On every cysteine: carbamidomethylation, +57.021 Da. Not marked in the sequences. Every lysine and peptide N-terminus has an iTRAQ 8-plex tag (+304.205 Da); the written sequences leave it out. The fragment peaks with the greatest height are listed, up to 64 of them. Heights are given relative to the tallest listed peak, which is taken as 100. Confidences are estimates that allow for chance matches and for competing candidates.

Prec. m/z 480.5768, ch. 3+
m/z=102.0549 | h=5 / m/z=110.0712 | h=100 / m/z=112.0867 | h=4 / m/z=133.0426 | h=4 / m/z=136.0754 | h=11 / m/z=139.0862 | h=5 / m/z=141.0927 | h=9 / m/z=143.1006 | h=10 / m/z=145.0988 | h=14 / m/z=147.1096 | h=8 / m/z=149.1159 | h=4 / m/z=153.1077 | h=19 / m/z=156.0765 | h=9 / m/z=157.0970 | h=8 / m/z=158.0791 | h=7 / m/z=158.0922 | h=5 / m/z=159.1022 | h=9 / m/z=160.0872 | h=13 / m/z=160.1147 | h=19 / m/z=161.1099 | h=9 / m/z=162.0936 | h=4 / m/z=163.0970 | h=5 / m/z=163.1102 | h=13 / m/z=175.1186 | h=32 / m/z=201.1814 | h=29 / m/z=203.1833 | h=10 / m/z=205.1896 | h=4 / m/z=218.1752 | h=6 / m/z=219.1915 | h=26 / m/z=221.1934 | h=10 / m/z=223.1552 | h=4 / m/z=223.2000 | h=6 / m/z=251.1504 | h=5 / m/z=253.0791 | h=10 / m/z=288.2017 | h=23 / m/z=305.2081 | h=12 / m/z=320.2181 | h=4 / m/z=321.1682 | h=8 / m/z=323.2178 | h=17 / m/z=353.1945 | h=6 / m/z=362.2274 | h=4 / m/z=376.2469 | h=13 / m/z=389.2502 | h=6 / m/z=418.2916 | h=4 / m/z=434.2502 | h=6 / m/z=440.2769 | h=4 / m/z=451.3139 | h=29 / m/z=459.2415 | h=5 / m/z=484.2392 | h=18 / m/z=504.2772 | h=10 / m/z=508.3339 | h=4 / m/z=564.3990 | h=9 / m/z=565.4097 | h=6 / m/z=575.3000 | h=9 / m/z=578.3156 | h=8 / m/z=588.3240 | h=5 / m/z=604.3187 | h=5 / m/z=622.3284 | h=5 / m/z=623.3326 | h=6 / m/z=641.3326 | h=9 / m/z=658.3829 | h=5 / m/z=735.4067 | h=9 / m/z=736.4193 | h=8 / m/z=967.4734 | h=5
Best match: AM[Oxidation]EFHDTLR 0.99
Formula: C55[13C]7H98N17[15N]O19S; Theoretical neutral mass: 1438.7182 Da; Share of listed intensity explained: 33%; Taxon: Penaeus vannamei; Observed mass: 1438.709 Da; Order not fixed by the main ion series: M2-F4
Ion assignments:
m/z 102.0549: E immonium
m/z 110.0712: H immonium
m/z 112.0867: R-NH3 immonium
m/z 158.0922: y1-NH3+
m/z 175.1186: y1+
m/z 288.2017: y2+
m/z 321.1682: y5++
m/z 376.2469: b1+
m/z 389.2502: y3+
m/z 459.2415: precursor-CH4SO+++
m/z 504.2772: y4+
m/z 588.3240: b3-CH4SO+
m/z 623.3326: y5-H2O+
m/z 641.3326: y5+

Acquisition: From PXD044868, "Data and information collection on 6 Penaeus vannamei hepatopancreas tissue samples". Derived from Penaeus vannamei. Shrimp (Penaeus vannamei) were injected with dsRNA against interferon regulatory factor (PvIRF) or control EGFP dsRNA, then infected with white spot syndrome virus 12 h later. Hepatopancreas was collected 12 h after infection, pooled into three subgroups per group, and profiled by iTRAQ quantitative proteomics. The sample: material: hepatopancreas; treatment: white spot syndrome virus infection; time: 12 h post infection. Proteolysis: trypsin. Instrument | Q Exactive HF.